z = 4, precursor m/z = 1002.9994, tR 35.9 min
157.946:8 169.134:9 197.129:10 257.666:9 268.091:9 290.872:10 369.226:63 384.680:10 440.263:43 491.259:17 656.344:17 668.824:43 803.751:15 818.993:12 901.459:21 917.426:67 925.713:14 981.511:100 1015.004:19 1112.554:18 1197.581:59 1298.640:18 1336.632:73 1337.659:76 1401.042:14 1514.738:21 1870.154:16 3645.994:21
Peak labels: 369.226 is y3, 440.263 is y4, 656.344 is y6, 981.511 is y9, 491.259 is y9²⁺, 1197.581 is y11, 1298.640 is y12, 917.426 is b9, 1336.632 is b13, 668.824 is b13²⁺, 901.459 is b18²⁺, 1112.554 is b22²⁺, 384.680 is y7-NH3²⁺, 169.134 is int. PV-CO, 197.129 is int. PV
Peptide: GGPQPQHSQPPPQPPAVTPEPVALSSQTSEPVESEAPPR via the M+1 peak
Estimated confidence: likely
Runners-up: GGPQPQHSQPPPQPPAVTPEPVALSSQ[Deamidated]TSEPVESEAPPR - long shot
The extra dalton could be deamidation or an isotope peak.
Source protein: Large proline-rich protein BAG6 (BAG6, P46379)
Location: 193-231
Species: Homo sapiens

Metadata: Sample from Homo sapiens. Proteins were cut into peptides with trypsin. Fragmentation method: HCD.